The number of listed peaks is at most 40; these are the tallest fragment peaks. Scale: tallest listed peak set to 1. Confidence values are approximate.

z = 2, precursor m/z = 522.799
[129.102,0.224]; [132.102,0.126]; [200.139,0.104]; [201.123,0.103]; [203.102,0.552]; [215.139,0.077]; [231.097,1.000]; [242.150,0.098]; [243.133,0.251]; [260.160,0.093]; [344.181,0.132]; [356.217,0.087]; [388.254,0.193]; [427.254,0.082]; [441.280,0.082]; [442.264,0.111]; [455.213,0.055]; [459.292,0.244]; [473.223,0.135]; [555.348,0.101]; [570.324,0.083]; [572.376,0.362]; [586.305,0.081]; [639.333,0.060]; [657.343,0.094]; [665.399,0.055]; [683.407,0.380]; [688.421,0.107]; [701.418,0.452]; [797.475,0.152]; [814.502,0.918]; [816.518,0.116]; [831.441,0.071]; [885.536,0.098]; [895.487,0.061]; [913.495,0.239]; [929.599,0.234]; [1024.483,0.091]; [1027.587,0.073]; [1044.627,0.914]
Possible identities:
- TEIELAKQI | 0.99
PTMs: none | Intensity explained: 74% | Cleavages seen: 7 of 8 | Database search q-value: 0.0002 | Source protein: T-complex protein 1 subunit theta (CCT8, P50990) | Taxon: Homo sapiens
Marked peaks:
132.102 y1
200.139 internal AK
203.102 a2
231.097 b2
242.150 y2-H2O
243.133 y2-NH3
260.160 y2
344.181 b3
356.217 internal IEL
388.254 y3
427.254 internal IELA
441.280 y4-H2O
442.264 y4-NH3
455.213 b4-H2O
459.292 y4
473.223 b4
555.348 y5-NH3
572.376 y5
586.305 b5
639.333 b6-H2O
657.343 b6
683.407 y6-H2O
701.418 y6
797.475 y7-NH3
814.502 y7
895.487 b8-H2O
913.495 b8

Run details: Sampled organism(s): Homo sapiens. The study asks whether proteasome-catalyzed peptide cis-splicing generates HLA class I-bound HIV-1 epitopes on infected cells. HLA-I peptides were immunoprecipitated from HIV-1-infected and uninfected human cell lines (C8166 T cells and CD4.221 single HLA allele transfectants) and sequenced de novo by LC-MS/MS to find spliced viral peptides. Recorded for this sample: strain: C8166; material: T cell line cells; treatment: HIV-1 IIIB infection; extract: HLA class I-bound peptides (W6/32 immunoprecipitation). Enzyme: none (no digestion step). Tandem mass spectra were obtained on Orbitrap Fusion Lumos.